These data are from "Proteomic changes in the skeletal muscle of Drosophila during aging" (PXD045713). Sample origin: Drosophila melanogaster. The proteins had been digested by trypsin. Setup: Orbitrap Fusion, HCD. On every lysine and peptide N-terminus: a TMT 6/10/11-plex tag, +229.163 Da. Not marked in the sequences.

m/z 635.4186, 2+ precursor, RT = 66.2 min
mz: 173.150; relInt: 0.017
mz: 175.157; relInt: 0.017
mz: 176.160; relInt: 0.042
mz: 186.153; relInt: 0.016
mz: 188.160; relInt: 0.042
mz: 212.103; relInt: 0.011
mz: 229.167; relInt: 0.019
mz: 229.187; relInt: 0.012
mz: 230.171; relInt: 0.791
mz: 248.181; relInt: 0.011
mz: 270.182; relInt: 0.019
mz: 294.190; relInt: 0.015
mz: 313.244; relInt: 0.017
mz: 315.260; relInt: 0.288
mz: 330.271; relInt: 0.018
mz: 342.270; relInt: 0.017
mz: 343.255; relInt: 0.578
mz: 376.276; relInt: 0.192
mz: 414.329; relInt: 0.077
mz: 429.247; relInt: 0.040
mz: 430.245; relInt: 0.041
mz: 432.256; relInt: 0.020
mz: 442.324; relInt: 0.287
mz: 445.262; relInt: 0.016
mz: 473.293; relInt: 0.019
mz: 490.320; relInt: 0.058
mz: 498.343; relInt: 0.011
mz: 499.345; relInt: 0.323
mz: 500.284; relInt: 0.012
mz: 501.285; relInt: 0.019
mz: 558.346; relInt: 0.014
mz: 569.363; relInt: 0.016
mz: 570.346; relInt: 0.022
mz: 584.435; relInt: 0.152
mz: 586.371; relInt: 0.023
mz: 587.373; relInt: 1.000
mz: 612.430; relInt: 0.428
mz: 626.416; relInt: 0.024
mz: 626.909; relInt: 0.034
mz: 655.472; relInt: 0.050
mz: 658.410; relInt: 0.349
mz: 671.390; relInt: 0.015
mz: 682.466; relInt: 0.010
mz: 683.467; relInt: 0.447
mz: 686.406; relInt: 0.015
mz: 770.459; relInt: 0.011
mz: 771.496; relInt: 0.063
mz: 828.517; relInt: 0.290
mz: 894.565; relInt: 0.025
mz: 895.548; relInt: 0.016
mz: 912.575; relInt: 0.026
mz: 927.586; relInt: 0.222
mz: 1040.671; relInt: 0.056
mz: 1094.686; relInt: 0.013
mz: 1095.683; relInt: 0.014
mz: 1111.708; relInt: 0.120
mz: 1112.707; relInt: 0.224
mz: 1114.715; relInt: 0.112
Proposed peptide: LVGLAPNK [almost certain]
Modifications: only the fixed ones
Formula: C53[13C]8H106N12[15N]2O14
Calculated mass: 1268.8222 Da
Error: +0.3 ppm
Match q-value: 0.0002
Order not fixed by the main ion series: none
Peak assignments:
mz,ion
212.103,int(PN)
230.171,whole tag
270.182,int(VGL)
315.260,a1
343.255,b1
376.276,y1
414.329,a2
442.324,b2
473.293,y2-NH3
490.320,y2
499.345,b3
569.363,y3-H2O
570.346,y3-NH3
584.435,a4
587.373,y3
612.430,b4
626.416,p-H2O^2+
626.909,p-NH3^2+
655.472,a5
658.410,y4
683.467,b5
771.496,y5
828.517,y6
894.565,b7
927.586,y7